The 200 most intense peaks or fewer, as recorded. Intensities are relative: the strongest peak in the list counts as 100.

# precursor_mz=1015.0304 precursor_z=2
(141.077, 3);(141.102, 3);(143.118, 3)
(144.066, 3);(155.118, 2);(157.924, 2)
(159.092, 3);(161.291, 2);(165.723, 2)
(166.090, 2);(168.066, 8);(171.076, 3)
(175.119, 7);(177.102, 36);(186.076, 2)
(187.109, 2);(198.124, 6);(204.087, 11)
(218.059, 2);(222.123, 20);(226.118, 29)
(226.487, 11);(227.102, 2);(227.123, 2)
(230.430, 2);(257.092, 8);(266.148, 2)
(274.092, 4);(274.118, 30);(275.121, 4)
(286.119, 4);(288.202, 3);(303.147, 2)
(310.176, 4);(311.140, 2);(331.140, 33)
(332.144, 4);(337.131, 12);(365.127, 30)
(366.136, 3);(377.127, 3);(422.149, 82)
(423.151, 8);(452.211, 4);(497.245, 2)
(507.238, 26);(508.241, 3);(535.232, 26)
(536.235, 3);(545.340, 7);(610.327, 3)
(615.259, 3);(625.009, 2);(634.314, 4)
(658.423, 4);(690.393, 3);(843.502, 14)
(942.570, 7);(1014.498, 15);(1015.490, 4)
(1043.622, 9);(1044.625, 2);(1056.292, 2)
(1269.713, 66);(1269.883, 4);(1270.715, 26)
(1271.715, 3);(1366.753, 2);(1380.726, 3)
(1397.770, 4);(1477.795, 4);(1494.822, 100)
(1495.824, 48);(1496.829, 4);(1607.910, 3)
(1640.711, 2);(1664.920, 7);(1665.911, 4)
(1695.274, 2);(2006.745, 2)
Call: (cam)-FC(cam)GLPQPETVGQLGTVLR
Confidence: 90%
Modifications: carbamidomethylation on the N-terminus and carbamidomethylation on C2; Formula: C89H145N25O27S; Calculated monoisotopic mass: 2028.0462 Da; Precursor mass error: +0.0 ppm; Share of listed intensity explained: 75%; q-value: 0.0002; Protein match: Myeloperoxidase (MPO, P05164); Residues: 605-622; Measured neutral mass: 2028.046 Da
Identified fragments:
mz,ion
175.119,y1
177.102,a1
198.124,int PQ-CO
218.059,int C(cam)G
226.118,int PQ
227.102,int PE
227.123,int PQ isotope
288.202,y2
331.140,int C(cam)GL
332.144,int C(cam)GL isotope
337.131,a2
365.127,b2
422.149,b3
423.151,b3 isotope
452.211,int PQPE
507.238,a4
508.241,a4 isotope
535.232,b4
536.235,b4 isotope
545.340,y5
658.423,y6
843.502,y8
942.570,y9
1043.622,y10
1044.625,y10 isotope
1269.713,y12
1270.715,y12 isotope
1271.715,y12 2nd isotope
1397.770,y13
1477.795,y14-NH3
1494.822,y14
1495.824,y14 isotope
1496.829,y14 2nd isotope
1607.910,y15
1664.920,y16
1665.911,y16 isotope

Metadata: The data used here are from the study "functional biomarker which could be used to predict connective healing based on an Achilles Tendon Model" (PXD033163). Taxon: Homo sapiens. Experimental condition: material: Achilles tendon biopsy; clinical group: acute Achilles tendon rupture; method: C18 nanoLC, Q Exactive HF, data-dependent HCD. The proteins were cleaved with trypsin. Dissociation method: HCD.